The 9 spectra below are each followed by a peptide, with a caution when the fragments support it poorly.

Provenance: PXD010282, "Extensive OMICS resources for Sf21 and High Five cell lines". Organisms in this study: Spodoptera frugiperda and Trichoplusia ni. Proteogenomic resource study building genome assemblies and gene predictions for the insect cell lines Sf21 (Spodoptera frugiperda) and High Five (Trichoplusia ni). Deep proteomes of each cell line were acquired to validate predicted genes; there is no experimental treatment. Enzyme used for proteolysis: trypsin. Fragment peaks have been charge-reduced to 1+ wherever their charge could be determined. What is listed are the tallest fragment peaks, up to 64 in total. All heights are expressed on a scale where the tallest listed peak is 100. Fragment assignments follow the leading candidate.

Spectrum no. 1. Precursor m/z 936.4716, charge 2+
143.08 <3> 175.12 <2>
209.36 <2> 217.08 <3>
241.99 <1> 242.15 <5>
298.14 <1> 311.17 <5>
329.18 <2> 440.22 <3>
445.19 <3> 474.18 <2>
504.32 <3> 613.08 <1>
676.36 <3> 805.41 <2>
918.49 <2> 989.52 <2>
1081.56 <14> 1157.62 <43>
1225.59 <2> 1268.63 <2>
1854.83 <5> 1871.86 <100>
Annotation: no assignments
Candidates: unknown

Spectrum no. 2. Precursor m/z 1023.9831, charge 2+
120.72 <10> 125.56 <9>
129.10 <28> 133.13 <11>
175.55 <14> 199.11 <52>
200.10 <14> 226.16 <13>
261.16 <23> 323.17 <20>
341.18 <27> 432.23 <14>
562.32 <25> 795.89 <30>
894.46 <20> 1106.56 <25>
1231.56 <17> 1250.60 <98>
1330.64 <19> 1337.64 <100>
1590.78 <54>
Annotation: 129.10 y1-H2O | 199.11 int PT | 261.16 y2 | 341.18 int PGVS | 795.89 y14++ | 894.46 y7 | 1250.60 y10 | 1337.64 y11 | 1590.78 y14
Candidates:
- [+42.0106]-SEPTPGVSPC[+57.0215]VFC[+57.0215]NIVNK - fairly high, 90%

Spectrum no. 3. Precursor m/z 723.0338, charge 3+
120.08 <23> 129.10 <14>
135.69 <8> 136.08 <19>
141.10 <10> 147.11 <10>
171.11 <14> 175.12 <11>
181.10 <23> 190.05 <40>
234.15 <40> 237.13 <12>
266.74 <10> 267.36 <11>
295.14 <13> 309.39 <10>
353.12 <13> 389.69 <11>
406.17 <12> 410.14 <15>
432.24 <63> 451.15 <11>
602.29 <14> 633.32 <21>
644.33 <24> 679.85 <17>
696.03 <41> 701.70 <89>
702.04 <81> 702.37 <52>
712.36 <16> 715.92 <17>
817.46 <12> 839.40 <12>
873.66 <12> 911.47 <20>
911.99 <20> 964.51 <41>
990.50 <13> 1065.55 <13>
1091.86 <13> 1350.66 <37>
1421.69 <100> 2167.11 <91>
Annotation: no assignments
Candidates: unassigned

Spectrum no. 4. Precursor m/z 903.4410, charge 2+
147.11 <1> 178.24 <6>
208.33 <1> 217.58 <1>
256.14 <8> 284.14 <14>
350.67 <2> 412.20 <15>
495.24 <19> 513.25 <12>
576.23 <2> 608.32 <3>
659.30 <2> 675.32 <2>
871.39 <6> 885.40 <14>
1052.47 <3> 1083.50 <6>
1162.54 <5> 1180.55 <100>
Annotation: no assignments
Candidates: unidentified

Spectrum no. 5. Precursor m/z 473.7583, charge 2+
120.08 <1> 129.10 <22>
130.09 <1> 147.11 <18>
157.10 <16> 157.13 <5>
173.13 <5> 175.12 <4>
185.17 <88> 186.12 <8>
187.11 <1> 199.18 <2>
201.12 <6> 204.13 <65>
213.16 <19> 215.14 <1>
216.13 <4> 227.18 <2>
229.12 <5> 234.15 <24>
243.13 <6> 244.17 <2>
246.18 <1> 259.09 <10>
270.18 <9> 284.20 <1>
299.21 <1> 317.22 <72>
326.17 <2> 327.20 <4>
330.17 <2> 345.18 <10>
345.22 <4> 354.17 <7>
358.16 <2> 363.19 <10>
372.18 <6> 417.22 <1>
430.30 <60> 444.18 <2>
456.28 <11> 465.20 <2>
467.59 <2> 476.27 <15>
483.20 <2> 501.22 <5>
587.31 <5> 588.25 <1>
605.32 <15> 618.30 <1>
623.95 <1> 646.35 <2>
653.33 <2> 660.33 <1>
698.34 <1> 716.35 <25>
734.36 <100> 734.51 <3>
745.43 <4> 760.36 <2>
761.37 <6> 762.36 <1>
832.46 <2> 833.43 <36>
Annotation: 129.10 y1-H2O | 130.09 y1-NH3 | 147.11 y1 | 185.17 a2 | 201.12 int VE-CO | 213.16 b2 | 215.14 int EL-CO | 216.13 y2-H2O | 229.12 int VE | 234.15 y2 | 243.13 int EL | 259.09 int EE | 330.17 int LES | 345.18 y3-H2O | 354.17 int EEL-H2O | 358.16 int VEE | 363.19 y3 | 372.18 int EEL | 417.22 y7++ | 476.27 y4 | 501.22 int EELE | 587.31 y5-H2O | 605.32 y5 | 716.35 y6-H2O | 734.36 y6 | 833.43 y7
Candidates:
- LVEELESK - high, 99%

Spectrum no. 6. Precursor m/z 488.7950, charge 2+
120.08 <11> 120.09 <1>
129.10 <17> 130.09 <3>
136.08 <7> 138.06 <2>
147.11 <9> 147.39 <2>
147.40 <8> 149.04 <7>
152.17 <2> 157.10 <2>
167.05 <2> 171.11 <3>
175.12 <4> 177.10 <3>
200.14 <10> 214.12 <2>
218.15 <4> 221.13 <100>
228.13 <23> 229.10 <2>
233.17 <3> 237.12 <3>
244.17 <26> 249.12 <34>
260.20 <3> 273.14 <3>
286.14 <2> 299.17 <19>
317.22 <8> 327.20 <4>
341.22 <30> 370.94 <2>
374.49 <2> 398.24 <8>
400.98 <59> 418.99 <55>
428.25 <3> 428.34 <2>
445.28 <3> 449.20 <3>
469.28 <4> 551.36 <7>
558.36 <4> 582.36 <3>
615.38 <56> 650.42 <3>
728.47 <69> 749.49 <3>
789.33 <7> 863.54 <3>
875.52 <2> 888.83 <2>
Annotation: 120.08 imm(F) | 129.10 y1-H2O | 130.09 y1-NH3 | 147.11 y1 | 171.11 int IG | 200.14 y2-H2O | 218.15 y2 | 221.13 a2 | 228.13 int QV | 249.12 b2 | 299.17 int GIQ | 317.22 y3 | 341.22 int IQV | 398.24 int GIQV | 428.25 y4-NH3 | 445.28 y4 | 558.36 y5 | 615.38 y6 | 728.47 y7
Candidates:
- TFIGIQVAK - high, 99%

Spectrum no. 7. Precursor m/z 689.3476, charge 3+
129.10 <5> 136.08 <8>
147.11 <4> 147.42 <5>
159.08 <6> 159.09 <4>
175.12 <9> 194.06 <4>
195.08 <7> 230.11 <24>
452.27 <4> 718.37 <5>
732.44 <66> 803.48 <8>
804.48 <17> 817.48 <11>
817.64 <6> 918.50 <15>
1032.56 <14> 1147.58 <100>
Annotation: no assignments
Candidates: unassigned

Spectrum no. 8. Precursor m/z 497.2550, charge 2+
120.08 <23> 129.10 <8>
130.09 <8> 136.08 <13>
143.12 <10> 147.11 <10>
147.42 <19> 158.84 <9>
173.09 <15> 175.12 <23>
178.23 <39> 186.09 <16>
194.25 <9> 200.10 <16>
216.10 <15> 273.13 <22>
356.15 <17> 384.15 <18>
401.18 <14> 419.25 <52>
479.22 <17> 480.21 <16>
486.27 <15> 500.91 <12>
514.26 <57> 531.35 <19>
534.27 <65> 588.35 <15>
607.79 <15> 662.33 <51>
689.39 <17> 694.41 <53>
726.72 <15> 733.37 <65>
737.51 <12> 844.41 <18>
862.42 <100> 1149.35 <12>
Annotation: no assignments
Candidates: unknown

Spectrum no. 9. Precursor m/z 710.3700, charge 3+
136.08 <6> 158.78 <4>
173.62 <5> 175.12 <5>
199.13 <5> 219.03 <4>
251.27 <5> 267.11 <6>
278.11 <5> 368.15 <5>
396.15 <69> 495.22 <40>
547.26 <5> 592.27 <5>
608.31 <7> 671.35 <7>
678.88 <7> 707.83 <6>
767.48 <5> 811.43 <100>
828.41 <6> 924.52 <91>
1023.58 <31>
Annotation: no assignments
Candidates: unidentified